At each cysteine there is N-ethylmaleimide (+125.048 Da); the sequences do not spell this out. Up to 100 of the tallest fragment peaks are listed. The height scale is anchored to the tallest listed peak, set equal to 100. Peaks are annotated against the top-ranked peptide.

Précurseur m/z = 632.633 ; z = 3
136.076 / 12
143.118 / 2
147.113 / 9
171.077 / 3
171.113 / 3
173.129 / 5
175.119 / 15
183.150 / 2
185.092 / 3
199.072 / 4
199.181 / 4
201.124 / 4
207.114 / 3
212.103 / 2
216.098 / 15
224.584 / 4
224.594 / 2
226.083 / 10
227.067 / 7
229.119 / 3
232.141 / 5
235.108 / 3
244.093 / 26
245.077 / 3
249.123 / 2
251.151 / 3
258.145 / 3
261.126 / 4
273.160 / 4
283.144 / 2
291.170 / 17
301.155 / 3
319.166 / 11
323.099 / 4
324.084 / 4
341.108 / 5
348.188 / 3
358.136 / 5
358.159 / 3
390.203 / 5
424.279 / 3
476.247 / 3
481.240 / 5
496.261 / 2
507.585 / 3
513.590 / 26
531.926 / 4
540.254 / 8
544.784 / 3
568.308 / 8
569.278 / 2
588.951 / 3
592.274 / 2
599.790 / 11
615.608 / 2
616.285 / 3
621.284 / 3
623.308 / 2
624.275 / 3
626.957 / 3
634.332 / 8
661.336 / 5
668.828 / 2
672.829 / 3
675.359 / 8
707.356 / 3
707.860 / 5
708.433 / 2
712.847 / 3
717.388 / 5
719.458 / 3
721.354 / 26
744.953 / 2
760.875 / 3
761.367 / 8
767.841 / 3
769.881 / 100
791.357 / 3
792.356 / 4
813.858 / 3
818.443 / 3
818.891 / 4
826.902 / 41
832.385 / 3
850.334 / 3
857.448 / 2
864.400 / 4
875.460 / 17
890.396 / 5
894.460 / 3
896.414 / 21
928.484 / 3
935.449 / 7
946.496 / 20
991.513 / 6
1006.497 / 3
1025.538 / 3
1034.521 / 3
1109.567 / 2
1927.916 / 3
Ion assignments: 175.119 is y1 +R, 675.359 is y5, 616.285 is y9++, 672.829 is y10++ +L, 721.354 is y11++ +P, 769.881 is y12++ +P, 513.590 is y12+++, 826.902 is y13++ +N, 244.093 is b2 +NE, 358.136 is b3 +N, 928.484 is y7-H2O, 712.847 is y11-NH3++, 760.875 is y12-H2O++, 761.367 is y12-NH3++, 226.083 is b2-H2O, 227.067 is b2-NH3, 341.108 is b3-NH3, 216.098 is a2, 626.957 is p-NH3+++, 173.129 is int LS-CO, 201.124 is int LS, 212.103 is int NP, 251.151 is int HL, 136.076 is immonium Y
Likeliest peptide: NENPPLCGRDHLSYR
P(correct): 99%
PTMs: only the fixed ones | Elemental formula: C80H122N26O26S | Calculated monoisotopic mass: 1894.8744 Da | Backbone bonds with an ion: 7 of 14 | Stretches of unproven order: N1-E2, C7-D10, H11-Y14

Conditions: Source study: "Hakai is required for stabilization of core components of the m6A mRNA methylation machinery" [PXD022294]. The sample originates from Drosophila melanogaster. Sample conditions: strain: S2R+; material: cells; genotype: control knockdown (lacZ dsRNA). Digestion enzyme: trypsin. MS/MS on Q Exactive Plus, fragmentation by HCD.